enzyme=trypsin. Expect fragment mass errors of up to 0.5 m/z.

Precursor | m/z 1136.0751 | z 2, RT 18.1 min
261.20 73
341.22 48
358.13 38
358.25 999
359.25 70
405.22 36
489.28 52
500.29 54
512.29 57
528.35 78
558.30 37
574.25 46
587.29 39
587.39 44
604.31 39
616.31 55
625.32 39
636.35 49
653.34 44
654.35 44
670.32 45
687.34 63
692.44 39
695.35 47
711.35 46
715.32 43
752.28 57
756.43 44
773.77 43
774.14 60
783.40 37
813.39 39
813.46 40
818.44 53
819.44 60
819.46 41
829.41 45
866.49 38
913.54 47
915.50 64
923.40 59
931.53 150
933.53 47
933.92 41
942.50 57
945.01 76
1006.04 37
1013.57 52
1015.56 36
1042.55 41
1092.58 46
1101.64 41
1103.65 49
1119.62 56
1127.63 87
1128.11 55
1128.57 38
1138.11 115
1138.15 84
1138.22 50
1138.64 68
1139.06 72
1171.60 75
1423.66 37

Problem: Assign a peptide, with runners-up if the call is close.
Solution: FLNNDTLLVAGGGGEGNNGIPNK
Certainty: high
Alternative assignments: -

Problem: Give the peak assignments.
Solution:
358.25,y3
931.53,b8
528.35,y5
359.25,y3 M+1
687.34,b6-H2O
942.50,y9
818.44,b7
1013.57,b9-NH3
489.28,b4
341.22,y3-NH3
913.54,b8-H2O
587.39,b5-NH3
756.43,y7
1101.64,b10
813.46,y8
625.32,y6-NH3
604.31,b5

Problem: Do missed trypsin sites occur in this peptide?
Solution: No, none.

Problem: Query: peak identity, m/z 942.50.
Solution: At m/z 942.50 the ion is y9, which denotes the last 9 residues (EGNNGIPNK), charge 1+.

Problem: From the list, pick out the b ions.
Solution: b4, b5, b7, b8 and b10.